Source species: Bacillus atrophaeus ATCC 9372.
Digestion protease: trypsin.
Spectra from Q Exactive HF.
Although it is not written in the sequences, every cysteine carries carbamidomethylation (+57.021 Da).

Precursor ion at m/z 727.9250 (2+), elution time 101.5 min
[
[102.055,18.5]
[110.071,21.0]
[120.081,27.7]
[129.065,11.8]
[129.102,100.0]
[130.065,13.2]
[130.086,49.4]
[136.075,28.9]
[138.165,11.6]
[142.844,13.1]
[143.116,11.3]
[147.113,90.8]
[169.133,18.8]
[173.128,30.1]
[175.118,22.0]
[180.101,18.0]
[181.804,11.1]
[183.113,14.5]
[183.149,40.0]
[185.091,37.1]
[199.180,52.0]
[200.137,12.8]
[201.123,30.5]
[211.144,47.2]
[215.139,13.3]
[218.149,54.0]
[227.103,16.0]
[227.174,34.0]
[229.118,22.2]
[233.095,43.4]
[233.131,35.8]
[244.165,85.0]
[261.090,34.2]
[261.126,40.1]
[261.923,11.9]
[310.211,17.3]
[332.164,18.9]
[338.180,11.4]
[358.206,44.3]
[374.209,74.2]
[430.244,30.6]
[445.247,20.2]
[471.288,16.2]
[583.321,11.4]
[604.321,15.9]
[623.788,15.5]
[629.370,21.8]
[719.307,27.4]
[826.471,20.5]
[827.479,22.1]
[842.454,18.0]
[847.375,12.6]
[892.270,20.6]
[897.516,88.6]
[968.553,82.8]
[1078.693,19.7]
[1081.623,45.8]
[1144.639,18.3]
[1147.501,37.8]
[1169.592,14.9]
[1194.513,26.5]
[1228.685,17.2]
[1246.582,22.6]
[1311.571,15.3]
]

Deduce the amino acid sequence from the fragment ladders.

The precursor's neutral mass is 1453.835 Da, given m/z 727.9250 and charge 2+.

y-ion series, C-terminus onward, starting at 19.018 (water plus a proton):
y1 147.113: +128.095 = K
y2 244.165: +97.052 = P
y3 358.206: +114.041 = N
y4 471.288: +113.082 = L/I
y? 826.471: +355.183 = a gap, left open
y? 897.516: +71.045 = A
y? 968.553: +71.037 = A
y? 1081.623: +113.070 = L/I
Interval from the last y ion to the full peptide (MH+): 373.22 = a gap, left open

b series from the N-terminal end, starting value H+ (1.007):
b2 227.174: +226.167 = tentatively L/I + L/I
b3 374.209: +147.035 = M(+15.99)
b? 629.370: +255.161 = a gap (could be R + V, in either order)

Partial sequence: <gap 226.167>M[Oxidation]LAA<gap 355.183>LNPK. Each L may be isoleucine.

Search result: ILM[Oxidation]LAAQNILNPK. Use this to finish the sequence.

IL accounts for the 226.167 gap (calc. 226.168).
QNI accounts for the 355.183 gap (calc. 355.186).
Total: 1453.833 Da calculated, 1453.835 Da from the precursor.

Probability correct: 99%
Fragment annotation: y(1)-H2O at 129.102, y(1)-NH3 at 130.086, y(1) at 147.113, a(2) at 199.180, b(2) at 227.174, y(2) at 244.165, b(3)-CH4SO at 310.211, int M[Oxidation]LA at 332.164, y(3) at 358.206, b(3) at 374.209, int LM[Oxidation]LA at 445.247, y(4) at 471.288, b(6) at 629.370, y(7) at 826.471, y(8) at 897.516, y(9) at 968.553, y(10) at 1081.623, y(11) at 1228.685